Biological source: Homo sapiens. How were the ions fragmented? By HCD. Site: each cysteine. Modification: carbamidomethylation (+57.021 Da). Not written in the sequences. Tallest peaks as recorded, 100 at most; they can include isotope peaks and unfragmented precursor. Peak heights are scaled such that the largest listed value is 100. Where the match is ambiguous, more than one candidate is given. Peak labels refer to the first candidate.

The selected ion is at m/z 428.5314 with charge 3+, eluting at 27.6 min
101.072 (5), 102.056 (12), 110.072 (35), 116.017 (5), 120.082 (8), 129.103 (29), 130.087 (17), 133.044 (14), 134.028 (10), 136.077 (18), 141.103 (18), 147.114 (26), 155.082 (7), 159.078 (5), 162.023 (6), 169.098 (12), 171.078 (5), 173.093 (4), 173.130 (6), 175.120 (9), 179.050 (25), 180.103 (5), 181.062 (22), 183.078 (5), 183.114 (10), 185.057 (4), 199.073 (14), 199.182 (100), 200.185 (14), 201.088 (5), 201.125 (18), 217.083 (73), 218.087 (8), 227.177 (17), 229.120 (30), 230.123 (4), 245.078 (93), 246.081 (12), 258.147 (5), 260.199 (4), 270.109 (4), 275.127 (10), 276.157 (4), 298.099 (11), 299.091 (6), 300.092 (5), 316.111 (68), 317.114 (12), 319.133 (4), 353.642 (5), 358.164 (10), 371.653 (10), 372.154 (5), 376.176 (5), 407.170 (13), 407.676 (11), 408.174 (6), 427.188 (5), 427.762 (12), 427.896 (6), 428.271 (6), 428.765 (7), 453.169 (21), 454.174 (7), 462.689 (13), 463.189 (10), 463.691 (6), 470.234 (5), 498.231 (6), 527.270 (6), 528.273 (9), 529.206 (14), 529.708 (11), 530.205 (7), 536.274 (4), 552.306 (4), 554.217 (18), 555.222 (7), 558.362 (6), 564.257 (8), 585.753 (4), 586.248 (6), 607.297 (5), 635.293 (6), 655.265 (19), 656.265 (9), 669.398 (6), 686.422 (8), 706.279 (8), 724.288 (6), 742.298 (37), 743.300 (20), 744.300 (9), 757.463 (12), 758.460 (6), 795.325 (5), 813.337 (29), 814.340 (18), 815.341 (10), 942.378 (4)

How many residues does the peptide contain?
It contains 11 residues.

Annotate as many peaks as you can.
179.050: y1, 316.111: y2, 453.169: y3, 554.217: y4, 655.265: y5, 742.298: y6, 371.653: y6++, 813.337: y7, 407.170: y7++, 942.378: y8, 529.206: y9++, 585.753: y10++, 227.177: b2, 298.099: y2-H2O, 319.133: y5-H2O++, 724.288: y6-H2O, 795.325: y7-H2O, 462.689: y8-H2O++, 199.182: a2, 358.164: int(LN[+0.9840]E), 376.176: int(THH), 102.056: immonium E, 110.072: immonium H, 133.044: immonium C(cam), 200.185: a2 isotope, 317.114: y2 isotope, 372.154: y6++ isotope, 407.676: y7++ isotope, 408.174: y7++ 2nd isotope, 454.174: y3 isotope, 463.189: y8-H2O++ isotope, 463.691: y8-H2O++ 2nd isotope, 529.708: y9++ isotope, 530.205: y9++ 2nd isotope, 555.222: y4 isotope, 656.265: y5 isotope, 743.300: y6 isotope, 744.300: y6 2nd isotope, 814.340: y7 isotope, 815.341: y7 2nd isotope

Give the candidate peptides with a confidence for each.
LLN[+0.9840]EASTTHHC - high

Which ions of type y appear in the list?
y1, y2, y3, y4, y5, y6, y7, y8, y9 and y10.

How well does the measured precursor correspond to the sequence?
The error is +8.7 ppm, given a calculated m/z of 428.5277.